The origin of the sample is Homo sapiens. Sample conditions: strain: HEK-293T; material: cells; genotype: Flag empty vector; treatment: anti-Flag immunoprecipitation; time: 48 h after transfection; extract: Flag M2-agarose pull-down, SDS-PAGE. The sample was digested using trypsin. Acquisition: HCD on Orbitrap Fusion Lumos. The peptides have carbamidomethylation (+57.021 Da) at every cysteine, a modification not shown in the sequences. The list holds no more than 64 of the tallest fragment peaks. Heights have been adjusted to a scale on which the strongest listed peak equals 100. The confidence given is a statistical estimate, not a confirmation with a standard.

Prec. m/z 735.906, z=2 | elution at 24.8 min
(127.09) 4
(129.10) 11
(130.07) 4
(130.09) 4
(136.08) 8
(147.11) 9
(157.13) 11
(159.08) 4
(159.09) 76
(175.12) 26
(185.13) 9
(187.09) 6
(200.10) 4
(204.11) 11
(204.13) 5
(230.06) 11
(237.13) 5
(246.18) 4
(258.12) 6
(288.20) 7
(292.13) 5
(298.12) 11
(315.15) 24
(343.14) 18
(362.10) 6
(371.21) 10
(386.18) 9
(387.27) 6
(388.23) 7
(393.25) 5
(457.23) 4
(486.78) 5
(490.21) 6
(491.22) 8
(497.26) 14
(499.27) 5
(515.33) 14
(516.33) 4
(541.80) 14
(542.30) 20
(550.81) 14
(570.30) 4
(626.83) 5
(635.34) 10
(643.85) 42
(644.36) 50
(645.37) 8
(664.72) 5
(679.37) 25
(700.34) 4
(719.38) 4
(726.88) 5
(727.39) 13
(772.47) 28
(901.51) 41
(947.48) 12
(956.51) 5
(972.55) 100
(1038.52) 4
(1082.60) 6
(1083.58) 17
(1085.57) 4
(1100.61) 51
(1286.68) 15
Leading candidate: LAWQAEKEQVIR (99%)
Formula: C66H107N19O19
Share of listed intensity explained: 69%
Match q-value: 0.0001
Species: Homo sapiens
Residues the ladder does not order: K7-E8
Interpreted peaks: 972.55: y8+; 159.09: imm. W; 1100.61: y9+; 643.85: y10++; 901.51: y7+; 772.47: y6+; 175.12: y1+; 679.37: y11++; 315.15: internal-WQ; 542.30: y9-NH3++; 1083.58: y9-NH3+; 1286.68: y10+; 550.81: y9++; 515.33: y4+; 541.80: y9-H2O++; 727.39: precursor-NH3++; 157.13: a2+; 371.21: b3+; 635.34: y10-NH3++; 185.13: b2+; 386.18: internal-AWQ; 288.20: y2+; 258.12: internal-AW; 387.27: y3+; 1082.60: y9-H2O+; 499.27: b4+; 486.78: y8++; 200.10: internal-QA; 570.30: b5+